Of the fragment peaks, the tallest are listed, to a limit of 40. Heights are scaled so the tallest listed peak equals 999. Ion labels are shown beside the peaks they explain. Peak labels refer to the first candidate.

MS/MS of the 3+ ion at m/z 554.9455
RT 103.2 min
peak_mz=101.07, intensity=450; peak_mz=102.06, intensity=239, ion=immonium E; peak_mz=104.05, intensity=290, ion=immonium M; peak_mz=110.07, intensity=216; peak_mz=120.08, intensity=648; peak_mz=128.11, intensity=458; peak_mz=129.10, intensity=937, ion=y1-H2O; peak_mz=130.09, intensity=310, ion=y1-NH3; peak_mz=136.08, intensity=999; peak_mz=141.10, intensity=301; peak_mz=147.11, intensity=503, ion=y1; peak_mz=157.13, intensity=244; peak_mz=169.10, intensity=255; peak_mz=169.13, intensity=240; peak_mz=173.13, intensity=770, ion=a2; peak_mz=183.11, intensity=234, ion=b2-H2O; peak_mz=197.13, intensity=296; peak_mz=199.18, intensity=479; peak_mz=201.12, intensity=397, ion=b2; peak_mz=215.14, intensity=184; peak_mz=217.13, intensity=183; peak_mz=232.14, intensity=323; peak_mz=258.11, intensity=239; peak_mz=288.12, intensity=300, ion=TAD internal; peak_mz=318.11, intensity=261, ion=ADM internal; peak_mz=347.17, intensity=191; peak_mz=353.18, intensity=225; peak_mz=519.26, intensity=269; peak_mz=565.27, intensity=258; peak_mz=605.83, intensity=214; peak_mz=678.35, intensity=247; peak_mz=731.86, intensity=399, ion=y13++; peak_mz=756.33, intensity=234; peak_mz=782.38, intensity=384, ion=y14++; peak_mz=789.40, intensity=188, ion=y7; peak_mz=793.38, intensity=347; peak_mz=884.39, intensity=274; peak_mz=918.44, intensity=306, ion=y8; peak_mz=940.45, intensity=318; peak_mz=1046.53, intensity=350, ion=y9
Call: VTADMVKEALEEAEK - fairly confident
Elemental formula: C70H119N17O27S; Calculated mass: 1661.8182 Da; Precursor error: -2.1 ppm; Matched intensity: 42%; Bonds covered: 6 of 14; From protein: Laminin subunit beta-1 (LAMB1, P07942); Protein positions: 1590-1604

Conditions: The origin of the sample is Homo sapiens. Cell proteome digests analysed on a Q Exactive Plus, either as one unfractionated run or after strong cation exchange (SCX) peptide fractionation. Sample conditions: method: strong cation exchange fractionation; extract: strong cation exchange peptide fraction; fraction: SCX fraction 5. Enzyme: trypsin. Fragmentation = HCD.